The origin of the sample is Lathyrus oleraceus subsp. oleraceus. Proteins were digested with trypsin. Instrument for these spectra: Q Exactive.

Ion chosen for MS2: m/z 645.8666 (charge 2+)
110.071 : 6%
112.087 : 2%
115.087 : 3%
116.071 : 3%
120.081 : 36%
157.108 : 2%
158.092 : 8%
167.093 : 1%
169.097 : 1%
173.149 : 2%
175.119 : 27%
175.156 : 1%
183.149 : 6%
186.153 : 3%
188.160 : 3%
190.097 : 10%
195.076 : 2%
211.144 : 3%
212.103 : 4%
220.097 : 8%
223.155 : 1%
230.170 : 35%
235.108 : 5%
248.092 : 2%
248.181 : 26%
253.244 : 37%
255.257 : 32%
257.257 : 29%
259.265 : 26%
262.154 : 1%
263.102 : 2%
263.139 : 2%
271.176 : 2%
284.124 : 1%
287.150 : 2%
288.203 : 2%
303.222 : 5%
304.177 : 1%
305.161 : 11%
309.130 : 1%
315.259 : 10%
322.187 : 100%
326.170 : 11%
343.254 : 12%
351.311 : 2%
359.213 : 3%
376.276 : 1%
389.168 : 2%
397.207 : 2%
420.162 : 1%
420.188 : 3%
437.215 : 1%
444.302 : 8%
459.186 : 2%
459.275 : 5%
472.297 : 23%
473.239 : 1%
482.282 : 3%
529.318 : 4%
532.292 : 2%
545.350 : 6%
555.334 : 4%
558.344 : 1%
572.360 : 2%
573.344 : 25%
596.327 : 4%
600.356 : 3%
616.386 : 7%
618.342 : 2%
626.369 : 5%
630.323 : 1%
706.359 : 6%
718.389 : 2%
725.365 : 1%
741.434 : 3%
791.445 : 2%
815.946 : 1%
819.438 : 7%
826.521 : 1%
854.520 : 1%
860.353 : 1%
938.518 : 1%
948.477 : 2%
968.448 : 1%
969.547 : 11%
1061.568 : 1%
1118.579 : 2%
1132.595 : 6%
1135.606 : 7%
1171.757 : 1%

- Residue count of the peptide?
  Number of residues: 9.

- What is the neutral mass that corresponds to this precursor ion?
  1289.719 Da; that is (m/z − 1.00728) times 2.

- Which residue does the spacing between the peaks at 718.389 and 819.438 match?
  It works out to 101.049, which fits threonine (T) (residue mass 101.048).

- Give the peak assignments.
  175.119: y1, 322.187: y2, 437.215: y3, 718.389: y6, 819.438: y7, 948.477: y8, 343.254: b1, 472.297: b2, 573.344: b3, 741.434: b5, 854.520: b6, 969.547: b7, 157.108: y1-H2O, 158.092: y1-NH3, 304.177: y2-H2O, 305.161: y2-NH3, 420.188: y3-NH3, 532.292: y4-H2O, 630.323: y5-NH3, 555.334: b3-H2O, 626.369: b4-H2O, 315.259: a1, 444.302: a2, 545.350: a3, 826.521: a6, 169.097: int(AP), 183.149: int(PI-CO), 211.144: int(PI), 235.108: int(DF-CO), 263.102: int(DF), 326.170: int(PID), 397.207: int(APID), 473.239: int(PIDF), 112.087: immonium R-NH3, 120.081: immonium F, 230.170: intact tag

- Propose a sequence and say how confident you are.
  [TMT6plex]-LETAPIDFR
Confidence: 0.99
Lower-ranked matches: none in contention

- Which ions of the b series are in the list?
  b1, b2, b3, b5, b6 and b7.

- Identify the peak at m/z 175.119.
  m/z 175.119 is identified as y1, representing the last residue (R), charge 1+.

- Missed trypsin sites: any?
  The peptide contains none.